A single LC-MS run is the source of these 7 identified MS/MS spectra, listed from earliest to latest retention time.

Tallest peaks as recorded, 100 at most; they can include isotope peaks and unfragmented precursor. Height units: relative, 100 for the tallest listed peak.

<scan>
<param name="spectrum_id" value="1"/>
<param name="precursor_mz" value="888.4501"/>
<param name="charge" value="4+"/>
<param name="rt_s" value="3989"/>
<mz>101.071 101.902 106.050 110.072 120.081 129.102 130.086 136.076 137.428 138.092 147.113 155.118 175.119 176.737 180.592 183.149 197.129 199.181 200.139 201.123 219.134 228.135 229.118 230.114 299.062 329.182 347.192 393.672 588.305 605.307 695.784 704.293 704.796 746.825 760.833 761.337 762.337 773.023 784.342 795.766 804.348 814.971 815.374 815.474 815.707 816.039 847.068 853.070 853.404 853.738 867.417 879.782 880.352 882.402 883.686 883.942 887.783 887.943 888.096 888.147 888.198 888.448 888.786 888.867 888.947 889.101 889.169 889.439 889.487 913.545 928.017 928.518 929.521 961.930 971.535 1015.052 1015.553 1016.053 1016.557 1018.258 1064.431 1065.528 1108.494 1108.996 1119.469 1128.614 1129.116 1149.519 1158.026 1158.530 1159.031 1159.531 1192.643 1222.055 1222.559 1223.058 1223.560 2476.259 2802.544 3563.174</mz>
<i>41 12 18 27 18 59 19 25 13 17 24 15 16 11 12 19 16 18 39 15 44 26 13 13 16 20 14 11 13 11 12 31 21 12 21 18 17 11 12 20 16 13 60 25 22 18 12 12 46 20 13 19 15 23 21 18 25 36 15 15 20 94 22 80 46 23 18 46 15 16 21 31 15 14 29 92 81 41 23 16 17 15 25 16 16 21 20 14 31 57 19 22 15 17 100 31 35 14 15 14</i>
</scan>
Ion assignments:
175.119 → y1 +R
913.545 → y9
814.971 → y15(2+)
928.017 → y17(2+) +PE
971.535 → y18(2+) +S
1015.052 → y19(2+) +S
1128.614 → y21(2+) +NI
1192.643 → y22(2+) +Q
804.348 → b7
1064.431 → b9 +EM
704.293 → b12(2+) +TQN
760.833 → b13(2+) +I
393.672 → b7-H2O(2+)
695.784 → b12-NH3(2+)
883.686 → precursor-NH3(4+)
887.943 → precursor(4+)
588.305 → int PITFE
101.071 → Imm-Q
120.081 → Imm-F
704.796 → b12(2+)+i
761.337 → b13(2+)+i
815.474 → y15(2+)+i
883.942 → precursor-NH3(4+)+i
888.198 → precursor(4+)+i
888.448 → precursor(4+)+2i
928.518 → y17(2+)+i
1015.553 → y19(2+)+i
1016.053 → y19(2+)+2i
1016.557 → y19(2+)+3i
1129.116 → y21(2+)+i
Peptide candidates: {"RDDSTTQEMTQNISSPEPITFEKPALIGSSIR picked at isotope +2": "high"}
PTMs: none
Calculated monoisotopic mass: 3547.7464 Da
Cleavages seen: 11 of 31
From protein: Uncharacterized protein YgaN (ygaN, P97028)
Protein positions: 117-148
Taxon: Bacillus subtilis
Neutral mass: 3549.771 Da (M+2 peak)

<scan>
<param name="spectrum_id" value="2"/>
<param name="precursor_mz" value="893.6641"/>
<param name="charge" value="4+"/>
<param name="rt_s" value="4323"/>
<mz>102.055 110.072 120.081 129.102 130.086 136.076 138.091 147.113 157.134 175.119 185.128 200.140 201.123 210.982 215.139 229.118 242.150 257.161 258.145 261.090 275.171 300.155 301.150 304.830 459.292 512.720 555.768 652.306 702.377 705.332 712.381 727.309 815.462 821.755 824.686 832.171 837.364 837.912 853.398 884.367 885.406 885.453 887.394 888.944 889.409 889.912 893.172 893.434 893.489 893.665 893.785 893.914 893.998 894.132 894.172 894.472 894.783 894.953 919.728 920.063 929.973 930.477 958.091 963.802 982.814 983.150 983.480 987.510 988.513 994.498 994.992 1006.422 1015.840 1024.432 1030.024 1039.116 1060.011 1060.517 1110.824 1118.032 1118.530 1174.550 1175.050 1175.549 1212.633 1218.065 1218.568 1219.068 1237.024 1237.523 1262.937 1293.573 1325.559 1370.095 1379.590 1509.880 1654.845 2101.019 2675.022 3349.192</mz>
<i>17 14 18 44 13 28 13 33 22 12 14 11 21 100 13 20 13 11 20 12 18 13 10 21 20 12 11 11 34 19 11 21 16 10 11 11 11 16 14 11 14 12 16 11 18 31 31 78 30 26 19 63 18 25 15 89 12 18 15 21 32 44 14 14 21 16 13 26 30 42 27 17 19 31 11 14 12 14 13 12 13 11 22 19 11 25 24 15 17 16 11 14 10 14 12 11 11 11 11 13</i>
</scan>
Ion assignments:
147.113 → y1 +K
275.171 → y2 +Q
138.091 → y2(2+)
459.292 → y4 +AL
702.377 → y6 +NE
815.462 → y7 +L
987.510 → y9 +GD
837.912 → y15(2+)
929.973 → y17(2+) +AL
994.498 → y18(2+) +E
1060.011 → y19(2+) +M
1174.550 → y21(2+) +ND
1218.065 → y22(2+) +S
652.306 → b6
1024.432 → b10
512.720 → b10(2+)
727.309 → b14(2+)
824.686 → b23(3+)
919.728 → b26(3+) +LGD
129.102 → y1-H2O
130.086 → y1-NH3
257.161 → y2-H2O
258.145 → y2-NH3
885.453 → y16-H2O(2+)
2101.019 → y19-H2O
705.332 → b7-H2O
1006.422 → b10-H2O
884.367 → b17-NH3(2+)
1370.095 → b26-H2O(2+)
102.055 → a1
889.409 → precursor-NH3(4+)
893.665 → precursor(4+)
300.155 → int ALN(+0.98)
110.072 → Imm-H
893.914 → precursor(4+)+i
894.172 → precursor(4+)+2i
920.063 → b26(3+)+i
930.477 → y17(2+)+i
988.513 → y9+i
994.992 → y18(2+)+i
1060.517 → y19(2+)+i
1175.050 → y21(2+)+i
1175.549 → y21(2+)+2i
1218.568 → y22(2+)+i
1219.068 → y22(2+)+2i
Peptide candidates: {"ESANHIAEGDLSNDMEALN(+0.98)SKDELGDLNEALQK": "very high"}
PTMs: deamidation on N19
Calculated monoisotopic mass: 3570.6268 Da
Mass error: +0.1 ppm
Cleavages seen: 15 of 32
From protein: Putative sensory transducer protein YvaQ (yvaQ, O32239)
Protein positions: 219-251
Taxon: Bacillus subtilis
Neutral mass: 3570.627 Da

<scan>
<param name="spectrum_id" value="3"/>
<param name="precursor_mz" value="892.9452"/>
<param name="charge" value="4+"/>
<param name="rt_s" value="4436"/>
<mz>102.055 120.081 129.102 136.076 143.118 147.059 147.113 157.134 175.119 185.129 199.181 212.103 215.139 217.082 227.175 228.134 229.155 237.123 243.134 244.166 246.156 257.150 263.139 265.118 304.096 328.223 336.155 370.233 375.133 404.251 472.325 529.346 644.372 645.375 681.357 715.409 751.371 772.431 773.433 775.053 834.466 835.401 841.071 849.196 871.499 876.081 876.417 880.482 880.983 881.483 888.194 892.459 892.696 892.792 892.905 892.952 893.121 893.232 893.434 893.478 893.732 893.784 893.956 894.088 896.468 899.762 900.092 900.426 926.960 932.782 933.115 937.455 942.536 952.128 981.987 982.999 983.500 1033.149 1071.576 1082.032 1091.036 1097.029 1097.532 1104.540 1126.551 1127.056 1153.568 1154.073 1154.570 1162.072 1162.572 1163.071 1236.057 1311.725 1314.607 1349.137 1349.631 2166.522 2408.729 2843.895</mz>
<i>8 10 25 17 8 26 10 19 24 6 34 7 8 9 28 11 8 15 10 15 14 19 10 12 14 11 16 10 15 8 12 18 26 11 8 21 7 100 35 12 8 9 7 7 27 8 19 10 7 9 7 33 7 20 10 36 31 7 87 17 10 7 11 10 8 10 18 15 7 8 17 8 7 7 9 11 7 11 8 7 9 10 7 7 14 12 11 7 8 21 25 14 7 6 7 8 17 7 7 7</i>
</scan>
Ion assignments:
175.119 → y1 +R
246.156 → y2 +A
472.325 → y4 +LL
529.346 → y5 +G
644.372 → y6 +N[+0.9840]
715.409 → y7 +A
772.431 → y8 +G
871.499 → y9 +V
942.536 → y10 +A
1071.576 → y11 +E
227.175 → b2 +IL
328.223 → b3 +T
982.999 → b18(2+)
1091.036 → b20(2+) +SE
1126.551 → b21(2+) +A
751.371 → b21(3+)
1162.072 → b22(2+) +A
775.053 → b22(3+)
876.081 → b24(3+) +C[+71.0371]E
1349.137 → b25(2+) +A
899.762 → b25(3+)
932.782 → b26(3+) +V
1082.032 → b20-H2O(2+)
1153.568 → b22-NH3(2+)
199.181 → a2
888.194 → precursor-H2O(4+)
892.696 → precursor(4+)
157.134 → int LA-CO
185.129 → int LA
215.139 → int LT
217.082 → int SE
228.134 → int NL
237.123 → int TY-CO
265.118 → int TY
304.096 → int C[+71.0371]E
375.133 → int AC[+71.0371]E
102.055 → Imm-E
136.076 → Imm-Y
645.375 → y6+i
773.433 → y8+i
876.417 → b24(3+)+i
892.952 → precursor(4+)+i
900.092 → b25(3+)+i
900.426 → b25(3+)+2i
933.115 → b26(3+)+i
983.500 → b18(2+)+i
1127.056 → b21(2+)+i
1154.073 → b22-NH3(2+)+i
1154.570 → b22-NH3(2+)+2i
1162.572 → b22(2+)+i
1163.071 → b22(2+)+2i
1349.631 → b25(2+)+i
Peptide candidates: {"ILTETPGTYHHSVMVANLSEAAC[+71.0371]EAVGAN[+0.9840]GLLAR picked at isotope +1": "high"}
From protein: Cyclic-di-AMP phosphodiesterase PgpH (pgpH, P46344)
Protein positions: 494-527
Taxon: Bacillus subtilis
Neutral mass: 3567.752 Da (M+1 peak)

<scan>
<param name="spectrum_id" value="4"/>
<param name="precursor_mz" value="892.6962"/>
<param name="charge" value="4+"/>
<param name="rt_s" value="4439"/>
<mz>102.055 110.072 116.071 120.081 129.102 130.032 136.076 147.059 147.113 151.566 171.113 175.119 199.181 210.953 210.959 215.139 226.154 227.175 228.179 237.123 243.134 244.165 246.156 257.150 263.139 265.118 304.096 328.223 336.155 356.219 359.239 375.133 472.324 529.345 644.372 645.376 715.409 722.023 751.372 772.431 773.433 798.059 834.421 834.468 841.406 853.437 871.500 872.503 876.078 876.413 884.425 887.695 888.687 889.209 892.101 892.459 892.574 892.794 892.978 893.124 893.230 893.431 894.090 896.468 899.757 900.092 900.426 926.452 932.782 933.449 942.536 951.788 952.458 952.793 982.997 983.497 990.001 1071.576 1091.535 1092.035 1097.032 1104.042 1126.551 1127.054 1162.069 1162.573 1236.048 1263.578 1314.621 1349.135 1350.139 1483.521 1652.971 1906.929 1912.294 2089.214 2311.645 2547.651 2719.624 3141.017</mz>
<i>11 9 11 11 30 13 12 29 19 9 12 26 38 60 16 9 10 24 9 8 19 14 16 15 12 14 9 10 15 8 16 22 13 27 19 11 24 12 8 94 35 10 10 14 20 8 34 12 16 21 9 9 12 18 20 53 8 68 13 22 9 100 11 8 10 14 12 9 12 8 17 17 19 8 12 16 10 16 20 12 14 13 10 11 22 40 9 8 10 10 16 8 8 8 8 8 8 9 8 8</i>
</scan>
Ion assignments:
175.119 → y1 +R
246.156 → y2 +A
359.239 → y3 +L
472.324 → y4 +L
529.345 → y5 +G
644.372 → y6 +N[+0.9840]
715.409 → y7 +A
772.431 → y8 +G
871.500 → y9 +V
942.536 → y10 +A
1071.576 → y11 +E
227.175 → b2 +IL
328.223 → b3 +T
926.452 → b17(2+)
982.997 → b18(2+) +L
1126.551 → b21(2+) +SEA
751.372 → b21(3+)
1162.069 → b22(2+) +A
876.078 → b24(3+) +C[+71.0371]E
1349.135 → b25(2+) +A
899.757 → b25(3+)
932.782 → b26(3+) +V
951.788 → b27(3+) +G
199.181 → a2
375.133 → int AC[+71.0371]E
102.055 → Imm-E
110.072 → Imm-H
136.076 → Imm-Y
228.179 → b2+i
645.376 → y6+i
773.433 → y8+i
872.503 → y9+i
876.413 → b24(3+)+i
900.092 → b25(3+)+i
900.426 → b25(3+)+2i
983.497 → b18(2+)+i
1127.054 → b21(2+)+i
1162.573 → b22(2+)+i
Peptide candidates: {"ILTETPGTYHHSVMVANLSEAAC[+71.0371]EAVGAN[+0.9840]GLLAR": "high"}
From protein: Cyclic-di-AMP phosphodiesterase PgpH (pgpH, P46344)
Protein positions: 494-527
Taxon: Bacillus subtilis
Neutral mass: 3566.756 Da

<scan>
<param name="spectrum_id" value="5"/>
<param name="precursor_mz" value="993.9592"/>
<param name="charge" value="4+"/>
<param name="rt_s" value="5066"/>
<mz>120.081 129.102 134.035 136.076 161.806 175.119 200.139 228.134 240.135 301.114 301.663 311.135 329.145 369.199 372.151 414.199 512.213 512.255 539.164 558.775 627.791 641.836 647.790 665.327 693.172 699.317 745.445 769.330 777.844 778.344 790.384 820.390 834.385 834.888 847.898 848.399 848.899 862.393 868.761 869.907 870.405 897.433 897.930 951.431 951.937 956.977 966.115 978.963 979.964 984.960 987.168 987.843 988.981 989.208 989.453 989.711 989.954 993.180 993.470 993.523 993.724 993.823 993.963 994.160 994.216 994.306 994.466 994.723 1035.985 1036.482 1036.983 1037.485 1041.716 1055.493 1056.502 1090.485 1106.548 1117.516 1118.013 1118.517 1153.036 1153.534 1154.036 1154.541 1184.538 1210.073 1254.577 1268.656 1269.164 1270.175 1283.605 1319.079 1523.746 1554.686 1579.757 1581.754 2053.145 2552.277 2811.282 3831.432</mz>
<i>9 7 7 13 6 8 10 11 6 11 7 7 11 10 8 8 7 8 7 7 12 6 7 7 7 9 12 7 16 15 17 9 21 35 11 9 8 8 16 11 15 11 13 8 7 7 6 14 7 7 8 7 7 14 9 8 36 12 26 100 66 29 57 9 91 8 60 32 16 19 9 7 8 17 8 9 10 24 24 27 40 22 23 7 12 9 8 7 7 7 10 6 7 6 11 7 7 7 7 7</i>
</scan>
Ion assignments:
175.119 → y1 +R
369.199 → y3 +GH
699.317 → y6 +NSE
1184.538 → y10
1283.605 → y11 +V
1579.757 → y15
790.384 → y15(2+)
847.898 → y16(2+) +D
897.433 → y17(2+) +V
978.963 → y18(2+) +Y
1035.985 → y19(2+) +N
1117.516 → y20(2+) +Y
1153.036 → y21(2+) +A
665.327 → b6
1254.577 → b11
627.791 → b11(2+)
1554.686 → b14 +GEN
777.844 → b14(2+)
834.385 → b15(2+) +I
869.907 → b16(2+) +A
951.431 → b17(2+) +Y
647.790 → b12-NH3(2+)
769.330 → b14-NH3(2+)
989.208 → precursor-H2O(4+)
989.453 → precursor-NH3(4+)
200.139 → int NI-CO
228.134 → int NI
240.135 → int PAA
301.114 → int GEN
372.151 → int AGEN
414.199 → int GENI
512.213 → int AYNY
120.081 → Imm-F
136.076 → Imm-Y
778.344 → b14(2+)+i
834.888 → b15(2+)+i
848.399 → y16(2+)+i
848.899 → y16(2+)+2i
870.405 → b16(2+)+i
897.930 → y17(2+)+i
951.937 → b17(2+)+i
989.711 → precursor-NH3(4+)+i
989.954 → precursor-NH3(4+)+2i
1036.482 → y19(2+)+i
1036.983 → y19(2+)+2i
1037.485 → y19(2+)+3i
1118.013 → y20(2+)+i
1118.517 → y20(2+)+2i
1153.534 → y21(2+)+i
1154.036 → y21(2+)+2i
1154.541 → y21(2+)+3i
Peptide candidates: {"LEEGHVDFQQAGENIAYNYVDGPAAVEGWLNSEGHR picked at isotope +1": "high"}
PTMs: none
Calculated monoisotopic mass: 3970.8147 Da
Cleavages seen: 15 of 35
From protein: Uncharacterized membrane protein YlbC (ylbC, O34586)
Protein positions: 283-318
Taxon: Bacillus subtilis
Neutral mass: 3971.808 Da (M+1 peak)

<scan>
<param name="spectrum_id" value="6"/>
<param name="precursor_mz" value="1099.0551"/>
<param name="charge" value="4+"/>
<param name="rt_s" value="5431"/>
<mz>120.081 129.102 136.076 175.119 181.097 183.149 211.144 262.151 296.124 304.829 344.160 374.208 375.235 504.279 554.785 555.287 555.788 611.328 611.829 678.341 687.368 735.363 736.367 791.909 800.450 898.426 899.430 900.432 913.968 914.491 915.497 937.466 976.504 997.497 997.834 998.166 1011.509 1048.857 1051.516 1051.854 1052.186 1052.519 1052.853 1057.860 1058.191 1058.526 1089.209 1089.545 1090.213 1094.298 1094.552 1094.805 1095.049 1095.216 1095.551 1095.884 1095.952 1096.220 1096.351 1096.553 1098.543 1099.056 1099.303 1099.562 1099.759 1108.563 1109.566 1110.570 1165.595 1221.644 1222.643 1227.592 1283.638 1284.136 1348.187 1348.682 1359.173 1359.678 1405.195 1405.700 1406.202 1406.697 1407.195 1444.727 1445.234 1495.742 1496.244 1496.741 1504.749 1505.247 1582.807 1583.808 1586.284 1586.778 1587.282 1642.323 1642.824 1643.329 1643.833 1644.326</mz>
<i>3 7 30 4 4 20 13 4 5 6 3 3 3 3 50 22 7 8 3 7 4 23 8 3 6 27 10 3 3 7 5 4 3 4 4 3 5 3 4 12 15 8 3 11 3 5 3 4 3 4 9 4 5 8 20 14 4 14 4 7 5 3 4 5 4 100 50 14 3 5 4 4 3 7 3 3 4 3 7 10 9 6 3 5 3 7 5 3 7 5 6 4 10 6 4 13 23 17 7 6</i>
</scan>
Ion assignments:
175.119 → y1 +R
262.151 → y2 +S
375.235 → y3 +L
504.279 → y4 +E
678.341 → y6 +SS
735.363 → y7 +G
898.426 → y8 +Y
1011.509 → y9 +I
1108.563 → y10 +P
554.785 → y10(2+)
1221.644 → y11 +L
611.328 → y11(2+)
1582.807 → y14 +PTY
791.909 → y14(2+)
1359.173 → y23(2+)
687.368 → b7
800.450 → b8 +L
914.491 → b9 +N
1504.749 → b14
1283.638 → b23(2+)
1405.195 → b25(2+) +KD
1642.323 → b29(2+)
1095.216 → b29(3+)
211.144 → b2-NH3
1495.742 → b27-NH3(2+)
1094.298 → precursor-NH3(4+)
374.208 → int YLP
120.081 → Imm-F
136.076 → Imm-Y
555.287 → y10(2+)+i
555.788 → y10(2+)+2i
611.829 → y11(2+)+i
736.367 → y7+i
899.430 → y8+i
900.432 → y8+2i
915.497 → b9+i
1094.552 → precursor-NH3(4+)+i
1094.805 → precursor-NH3(4+)+2i
1095.049 → precursor-NH3(4+)+3i
1095.551 → b29(3+)+i
1095.884 → b29(3+)+2i
1096.220 → b29(3+)+3i
1109.566 → y10+i
1110.570 → y10+2i
1222.643 → y11+i
1284.136 → b23(2+)+i
1359.678 → y23(2+)+i
1405.700 → b25(2+)+i
1406.202 → b25(2+)+2i
1406.697 → b25(2+)+3i
1496.244 → b27-NH3(2+)+i
1496.741 → b27-NH3(2+)+2i
1583.808 → y14+i
1642.824 → b29(2+)+i
1643.329 → b29(2+)+2i
1643.833 → b29(2+)+3i
Peptide candidates: {"VKESATALNPSMFQGLYLQDQMLKDPTYLPIYGSSELSR picked at isotope +2": "very high"}
PTMs: none
Calculated monoisotopic mass: 4390.1865 Da
Cleavages seen: 17 of 38
From protein: Protein DltD (dltD, P39578)
Protein positions: 36-74
Taxon: Bacillus subtilis
Neutral mass: 4392.191 Da (M+2 peak)

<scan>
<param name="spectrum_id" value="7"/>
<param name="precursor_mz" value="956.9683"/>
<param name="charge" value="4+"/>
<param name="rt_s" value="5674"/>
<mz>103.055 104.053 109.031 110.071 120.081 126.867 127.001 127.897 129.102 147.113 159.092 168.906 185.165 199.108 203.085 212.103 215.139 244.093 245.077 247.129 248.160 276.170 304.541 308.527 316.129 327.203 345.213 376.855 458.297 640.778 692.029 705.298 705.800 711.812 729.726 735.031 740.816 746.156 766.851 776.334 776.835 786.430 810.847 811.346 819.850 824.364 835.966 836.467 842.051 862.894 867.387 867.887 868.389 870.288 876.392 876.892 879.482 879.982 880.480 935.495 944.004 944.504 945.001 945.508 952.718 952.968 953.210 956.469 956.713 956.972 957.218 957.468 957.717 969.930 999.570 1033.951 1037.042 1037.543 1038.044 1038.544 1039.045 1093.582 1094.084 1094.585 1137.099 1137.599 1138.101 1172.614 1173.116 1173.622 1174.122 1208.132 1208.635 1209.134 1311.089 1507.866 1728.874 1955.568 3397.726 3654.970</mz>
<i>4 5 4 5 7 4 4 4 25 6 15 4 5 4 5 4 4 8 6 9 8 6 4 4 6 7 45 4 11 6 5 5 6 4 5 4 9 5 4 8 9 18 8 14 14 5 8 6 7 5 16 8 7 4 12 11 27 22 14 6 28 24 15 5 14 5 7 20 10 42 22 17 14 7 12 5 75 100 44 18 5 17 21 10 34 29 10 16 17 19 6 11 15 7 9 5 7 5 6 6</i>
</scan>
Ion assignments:
147.113 → y1 +K
248.160 → y2 +T
345.213 → y3 +P
458.297 → y4 +L
786.430 → y13(2+)
835.966 → y14(2+) +V
879.482 → y15(2+) +S
944.004 → y16(2+) +E
1037.042 → y17(2+) +W
1093.582 → y18(2+) +I
1137.099 → y19(2+) +S
1172.614 → y20(2+) +A
1208.132 → y21(2+) +A
276.170 → b2 +FK
705.298 → b12(2+)
740.816 → b13(2+) +A
776.334 → b14(2+) +A
819.850 → b15(2+) +S
876.392 → b16(2+) +I
1033.951 → b18(2+) +WE
129.102 → y1-H2O
327.203 → y3-H2O
935.495 → y16-NH3(2+)
810.847 → b15-H2O(2+)
867.387 → b16-H2O(2+)
956.713 → precursor(4+)
199.108 → int PT
203.085 → int MA
212.103 → int PN
244.093 → int DQ
245.077 → int DE
316.129 → int WE
104.053 → Imm-M
120.081 → Imm-F
159.092 → Imm-W
705.800 → b12(2+)+i
776.835 → b14(2+)+i
811.346 → b15-H2O(2+)+i
836.467 → y14(2+)+i
867.887 → b16-H2O(2+)+i
868.389 → b16-H2O(2+)+2i
876.892 → b16(2+)+i
879.982 → y15(2+)+i
880.480 → y15(2+)+2i
944.504 → y16(2+)+i
945.001 → y16(2+)+2i
945.508 → y16(2+)+3i
956.972 → precursor(4+)+i
957.218 → precursor(4+)+2i
957.468 → precursor(4+)+3i
1037.543 → y17(2+)+i
1038.044 → y17(2+)+2i
1038.544 → y17(2+)+3i
1094.084 → y18(2+)+i
1094.585 → y18(2+)+2i
1137.599 → y19(2+)+i
1138.101 → y19(2+)+2i
1173.116 → y20(2+)+i
1173.622 → y20(2+)+2i
1174.122 → y20(2+)+3i
1208.635 → y21(2+)+i
1209.134 → y21(2+)+2i
Peptide candidates: {"FKDLSDQEADEMAASIWESVNRPNLYENILPTK picked at isotope +1": "high"}
PTMs: none
Calculated monoisotopic mass: 3822.8411 Da
Cleavages seen: 14 of 32
From protein: Pantothenate kinase (coaA, P54556)
Protein positions: 264-296
Taxon: Bacillus subtilis
Neutral mass: 3823.844 Da (M+1 peak)

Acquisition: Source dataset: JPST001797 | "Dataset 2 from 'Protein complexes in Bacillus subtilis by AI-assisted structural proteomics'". Origin (species): Bacillus subtilis subsp. subtilis str. 168. Experimental condition: strain: 168; material: cell debris (insoluble fraction); treatment: in-cell crosslinking with DSSO; fraction: SCX 7. Digest: trypsin. Acquisition instrument: Q Exactive HF.